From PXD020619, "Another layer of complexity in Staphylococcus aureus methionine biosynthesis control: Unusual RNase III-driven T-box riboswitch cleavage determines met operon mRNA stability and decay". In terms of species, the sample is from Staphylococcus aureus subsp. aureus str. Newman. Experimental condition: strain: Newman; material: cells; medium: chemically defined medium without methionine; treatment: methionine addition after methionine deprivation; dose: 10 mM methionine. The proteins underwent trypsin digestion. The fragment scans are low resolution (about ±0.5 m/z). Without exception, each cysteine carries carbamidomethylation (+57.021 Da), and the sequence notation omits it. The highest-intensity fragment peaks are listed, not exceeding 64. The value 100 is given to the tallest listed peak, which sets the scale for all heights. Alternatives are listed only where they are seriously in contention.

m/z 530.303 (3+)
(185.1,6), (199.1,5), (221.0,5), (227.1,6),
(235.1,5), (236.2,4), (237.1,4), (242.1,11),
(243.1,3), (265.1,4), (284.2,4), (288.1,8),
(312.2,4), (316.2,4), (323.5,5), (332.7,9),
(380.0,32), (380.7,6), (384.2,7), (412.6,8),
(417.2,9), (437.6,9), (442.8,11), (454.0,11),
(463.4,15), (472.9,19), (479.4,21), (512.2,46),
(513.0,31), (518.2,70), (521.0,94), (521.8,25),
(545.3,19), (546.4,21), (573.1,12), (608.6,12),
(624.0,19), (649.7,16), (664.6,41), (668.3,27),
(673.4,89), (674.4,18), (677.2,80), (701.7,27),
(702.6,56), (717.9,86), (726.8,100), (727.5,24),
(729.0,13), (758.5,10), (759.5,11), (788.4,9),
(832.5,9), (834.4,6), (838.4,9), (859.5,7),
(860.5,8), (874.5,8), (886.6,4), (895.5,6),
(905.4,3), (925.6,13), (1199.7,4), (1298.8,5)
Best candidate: K(+8.01)VLEFYHPEFK(+8.01)K(+8.01), confident
Calculated monoisotopic mass: 1587.8875 Da
Backbone bonds with an ion: 7 of 11
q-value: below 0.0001
Observed mass: 1587.887 Da
Residues whose order the peaks leave open: L3-Y6, E9-F10
Peak identities:
(185.1,6) [?], (199.1,5) [?], (221.0,5) [?], (227.1,6) [?],
(235.1,5) [?], (236.2,4) [?], (237.1,4) [?], (242.1,11) [?],
(243.1,3) [?], (265.1,4) [?], (284.2,4) [y4++], (288.1,8) [?],
(312.2,4) [?], (316.2,4) [?], (323.5,5) [?], (332.7,9) [y5++],
(380.0,32) [?], (380.7,6) [?], (384.2,7) [?], (412.6,8) [?],
(417.2,9) [?], (437.6,9) [?], (442.8,11) [?], (454.0,11) [?],
(463.4,15) [b7++], (472.9,19) [?], (479.4,21) [?], (512.2,46) [b8++],
(513.0,31) [?], (518.2,70) [?], (521.0,94) [?], (521.8,25) [?],
(545.3,19) [?], (546.4,21) [?], (573.1,12) [?], (608.6,12) [?],
(624.0,19) [?], (649.7,16) [b10++], (664.6,41) [y5], (668.3,27) [?],
(673.4,89) [?], (674.4,18) [?], (677.2,80) [y10++], (701.7,27) [?],
(702.6,56) [?], (717.9,86) [b11++], (726.8,100) [y11++], (727.5,24) [?],
(729.0,13) [?], (758.5,10) [?], (759.5,11) [?], (788.4,9) [b6],
(832.5,9) [?], (834.4,6) [?], (838.4,9) [?], (859.5,7) [?],
(860.5,8) [?], (874.5,8) [?], (886.6,4) [?], (895.5,6) [?],
(905.4,3) [?], (925.6,13) [b7], (1199.7,4) [?], (1298.8,5) [b10]